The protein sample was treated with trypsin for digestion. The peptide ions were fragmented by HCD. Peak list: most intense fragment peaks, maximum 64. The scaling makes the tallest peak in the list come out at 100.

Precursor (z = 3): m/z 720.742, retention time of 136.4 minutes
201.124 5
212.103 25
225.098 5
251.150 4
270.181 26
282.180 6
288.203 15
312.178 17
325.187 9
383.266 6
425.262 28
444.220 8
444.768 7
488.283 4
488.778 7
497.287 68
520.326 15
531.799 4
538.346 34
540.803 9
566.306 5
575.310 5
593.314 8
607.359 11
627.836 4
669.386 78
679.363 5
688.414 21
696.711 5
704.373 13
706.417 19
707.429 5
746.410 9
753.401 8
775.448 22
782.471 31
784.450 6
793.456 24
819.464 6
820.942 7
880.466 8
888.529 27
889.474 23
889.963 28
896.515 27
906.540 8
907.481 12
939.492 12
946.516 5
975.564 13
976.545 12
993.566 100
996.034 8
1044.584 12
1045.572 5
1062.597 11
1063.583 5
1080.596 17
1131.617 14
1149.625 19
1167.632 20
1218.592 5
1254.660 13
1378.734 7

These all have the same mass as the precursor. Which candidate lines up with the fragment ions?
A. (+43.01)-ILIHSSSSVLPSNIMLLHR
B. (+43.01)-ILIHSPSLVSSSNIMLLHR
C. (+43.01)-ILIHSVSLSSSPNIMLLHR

The answer is (+43.01)-ILIHSVSLSSSPNIMLLHR, option C. Count of matched b and y ions: 16 for A, 14 for B and 24 for C.

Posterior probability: 99%
Peak annotations:
int SL	201.124
int PN	212.103
int HS	225.098
int IH	251.150
b2	270.181
y2	312.178
int PNI	325.187
b3	383.266
y3	425.262
b8-H2O++	444.768
b9-H2O++	488.283
y8-NH3++	488.778
b9++	497.287
b4	520.326
b10-H2O++	531.799
y4	538.346
b10++	540.803
b11-H2O++	575.310
y16+++	593.314
b5	607.359
y11++	627.836
y5	669.386
b6-H2O	688.414
b6	706.417
b14++	746.410
b7-H2O	775.448
y6	782.471
b7	793.456
y15++	820.942
y16-H2O++	880.466
b8-H2O	888.529
y16++	889.474
y7	896.515
b8	906.540
b9-H2O	975.564
y8-NH3	976.545
b9	993.566
b10-H2O	1062.597
y9-NH3	1063.583
b10	1080.596
b11-H2O	1149.625
b11	1167.632
y11	1254.660
b13	1378.734